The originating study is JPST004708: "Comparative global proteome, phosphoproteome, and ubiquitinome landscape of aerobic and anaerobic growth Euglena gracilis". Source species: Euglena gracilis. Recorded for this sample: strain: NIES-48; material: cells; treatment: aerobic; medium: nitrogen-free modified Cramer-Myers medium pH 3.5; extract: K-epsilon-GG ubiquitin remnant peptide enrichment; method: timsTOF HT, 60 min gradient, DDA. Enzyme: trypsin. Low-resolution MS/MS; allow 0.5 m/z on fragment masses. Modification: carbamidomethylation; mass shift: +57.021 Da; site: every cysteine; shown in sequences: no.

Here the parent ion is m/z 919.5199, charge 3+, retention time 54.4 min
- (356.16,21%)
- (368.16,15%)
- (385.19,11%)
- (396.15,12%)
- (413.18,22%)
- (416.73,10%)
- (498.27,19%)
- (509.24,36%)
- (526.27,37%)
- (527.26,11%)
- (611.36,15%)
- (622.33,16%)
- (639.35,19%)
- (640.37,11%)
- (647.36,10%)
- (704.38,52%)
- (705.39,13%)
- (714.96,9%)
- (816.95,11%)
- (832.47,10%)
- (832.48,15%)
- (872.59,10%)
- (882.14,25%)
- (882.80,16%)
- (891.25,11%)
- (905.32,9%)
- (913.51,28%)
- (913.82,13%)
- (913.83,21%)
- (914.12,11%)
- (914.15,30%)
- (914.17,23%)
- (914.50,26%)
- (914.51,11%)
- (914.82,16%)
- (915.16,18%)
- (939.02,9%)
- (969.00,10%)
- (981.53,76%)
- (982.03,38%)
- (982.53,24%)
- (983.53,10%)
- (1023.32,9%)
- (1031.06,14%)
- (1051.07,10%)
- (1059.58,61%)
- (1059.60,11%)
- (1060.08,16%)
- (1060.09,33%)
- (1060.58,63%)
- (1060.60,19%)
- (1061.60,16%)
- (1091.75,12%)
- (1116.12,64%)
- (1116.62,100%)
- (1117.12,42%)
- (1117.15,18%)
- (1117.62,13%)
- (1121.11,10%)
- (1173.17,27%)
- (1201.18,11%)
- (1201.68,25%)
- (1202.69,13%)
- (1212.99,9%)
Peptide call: IGANGILGVSMAVCRAAALVKGVPLYR
Match confidence: 0.99
Error: +0.9 ppm; Cleavages seen: 10 of 26; Observed mass: 2755.538 Da
Assigned peaks:
ion	m/z
b4+	356.16
a5+	385.19
b5-NH3+	396.15
b5+	413.18
y7++	416.73
b6-NH3+	509.24
b6+	526.27
b6+ isotope	527.26
a7+	611.36
b7-NH3+	622.33
b7+	639.35
y5+	647.36
y6+	704.38
y6+ isotope	705.39
y7+	832.48
y16++	872.59
y8-NH3+	914.50
y18++	981.53
y19++	1031.06
y20++	1059.58
y21++	1116.62
y23++ or b25-H2O++	1201.18